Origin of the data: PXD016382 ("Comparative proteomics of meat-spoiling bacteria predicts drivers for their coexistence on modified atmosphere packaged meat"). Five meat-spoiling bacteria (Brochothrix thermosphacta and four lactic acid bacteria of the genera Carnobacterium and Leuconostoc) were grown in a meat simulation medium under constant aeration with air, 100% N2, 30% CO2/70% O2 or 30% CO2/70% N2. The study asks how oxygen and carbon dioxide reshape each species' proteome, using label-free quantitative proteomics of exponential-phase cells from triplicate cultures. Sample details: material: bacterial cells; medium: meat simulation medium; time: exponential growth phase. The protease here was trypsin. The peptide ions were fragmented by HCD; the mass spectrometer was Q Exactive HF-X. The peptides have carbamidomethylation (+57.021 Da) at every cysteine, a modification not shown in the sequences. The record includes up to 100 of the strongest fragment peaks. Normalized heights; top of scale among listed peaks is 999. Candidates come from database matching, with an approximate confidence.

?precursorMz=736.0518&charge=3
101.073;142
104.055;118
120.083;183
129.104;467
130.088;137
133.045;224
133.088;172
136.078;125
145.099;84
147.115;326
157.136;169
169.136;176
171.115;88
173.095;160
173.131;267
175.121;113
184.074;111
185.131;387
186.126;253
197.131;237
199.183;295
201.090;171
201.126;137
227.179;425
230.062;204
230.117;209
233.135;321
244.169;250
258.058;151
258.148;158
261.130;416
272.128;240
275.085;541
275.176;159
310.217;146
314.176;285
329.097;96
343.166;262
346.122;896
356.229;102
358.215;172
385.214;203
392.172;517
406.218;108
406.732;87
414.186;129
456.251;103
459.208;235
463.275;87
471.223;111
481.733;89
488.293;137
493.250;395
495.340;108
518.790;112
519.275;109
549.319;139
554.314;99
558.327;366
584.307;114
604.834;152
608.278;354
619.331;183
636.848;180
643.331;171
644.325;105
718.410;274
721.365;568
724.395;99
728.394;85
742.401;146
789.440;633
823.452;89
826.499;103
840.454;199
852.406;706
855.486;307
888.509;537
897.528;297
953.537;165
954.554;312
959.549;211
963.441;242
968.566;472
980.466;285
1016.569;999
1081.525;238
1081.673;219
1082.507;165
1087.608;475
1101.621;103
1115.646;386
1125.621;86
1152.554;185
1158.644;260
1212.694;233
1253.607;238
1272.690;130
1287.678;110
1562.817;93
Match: CNALGKPVITATQMLDSMQK
Estimated probability: 0.99
PTMs: only the fixed ones | Chemical formula: C92H160N26O30S3 | Precursor error: +17.2 ppm | Explained intensity: 35% | Bond coverage: 16 of 19 | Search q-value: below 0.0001 | From protein: Pyruvate kinase (pyk, A0A2R8A0K1) | Protein positions: 267-286 | Precursor neutral mass: 2205.134 Da
Matched peaks:
147.12,y1 +K
275.18,y2 +Q
406.22,y3 +M
493.25,y4 +S
608.28,y5 +D
721.37,y6 +L
852.41,y7 +M
980.47,y8 +Q
1081.53,y9 +T
1152.55,y10 +A
1253.61,y11 +T
1562.82,y14 +PVI
275.09,b2 +CN
346.12,b3 +A
459.21,b4 +L
644.33,b6 +GK
840.45,b8 +PV
953.54,b9 +I
1125.62,b11 +TA
129.10,y1-H2O
130.09,y1-NH3
258.15,y2-NH3
963.44,y8-NH3
481.73,y8-H2O 2+
258.06,b2-NH3
329.10,b3-NH3
518.79,b10-H2O 2+
554.31,b11-H2O 2+
604.83,b12-H2O 2+
133.05,a1
310.22,internal PVI
101.07,Q immonium
104.06,M immonium
Probably co-isolated: IAEAAGAVAVMALER/2 at m/z 736.41, with y1 175.12, b2 185.13, b3 314.18, b4 385.21, b5 456.25, y5 619.33, y7 789.44, y8 888.51, y9 959.55, y10 1016.57, y11 1087.61, y12 1158.64